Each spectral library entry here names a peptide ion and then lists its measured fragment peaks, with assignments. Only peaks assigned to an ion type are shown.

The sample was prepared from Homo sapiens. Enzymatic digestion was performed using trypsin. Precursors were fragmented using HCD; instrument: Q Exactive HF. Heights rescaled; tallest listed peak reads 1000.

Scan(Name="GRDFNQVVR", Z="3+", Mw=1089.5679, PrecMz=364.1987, peakList=[(84.045,168,"immonium Q-NH3"),(88.040,80,"immonium D"),(101.071,98,"immonium Q"),(120.081,1000,"immonium F"),(175.119,503,"y1"),(197.104,62,"b2-NH3"),(274.188,216,"y2"),(329.156,106,"b3"),(373.255,98,"y3"),(450.218,111,"b8-NH3++"),(476.225,68,"b4"),(484.288,67,"y4-NH3"),(501.315,173,"y4"),(590.268,55,"b5")])
Certainty: 0.99

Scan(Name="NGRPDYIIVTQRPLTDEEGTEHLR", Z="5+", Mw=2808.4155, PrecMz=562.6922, peakList=[(201.123,100,"VT internal"),(213.160,236,"IV internal"),(288.203,76,"y2"),(328.175,71,"b3"),(356.690,120,"y6++"),(425.262,163,"y3"),(489.236,107,"PDYI internal"),(523.231,70,"b5-NH3"),(540.252,614,"b5"),(594.633,248,"y15+++"),(627.657,184,"y16+++"),(655.352,120,"y5"),(703.316,1000,"b6"),(712.373,541,"y6"),(788.405,180,"a7"),(799.375,84,"b7-NH3"),(816.399,806,"b7"),(823.408,106,"y7-H2O"),(832.409,87,"y14-NH3++"),(840.917,140,"y14++"),(841.417,389,"y7"),(882.442,182,"y15-H2O++"),(891.441,808,"y15++"),(929.487,216,"b8"),(940.979,240,"y16++"),(941.474,339,"y16++ isotope"),(970.457,149,"y8"),(1040.530,88,"b18-H2O++"),(1085.485,87,"y9")])
Certainty: 0.99

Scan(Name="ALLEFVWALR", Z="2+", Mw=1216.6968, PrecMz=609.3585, peakList=[(86.097,1000,"immonium L/I"),(102.055,133,"immonium E"),(120.081,115,"immonium F"),(157.134,189,"a2"),(159.092,32,"immonium W"),(175.119,180,"y1"),(185.129,182,"b2"),(298.213,41,"b3"),(359.240,33,"y3"),(545.321,113,"y4"),(644.389,92,"y5"),(791.457,172,"y6"),(920.499,153,"y7"),(1033.583,100,"y8")])
Certainty: 0.99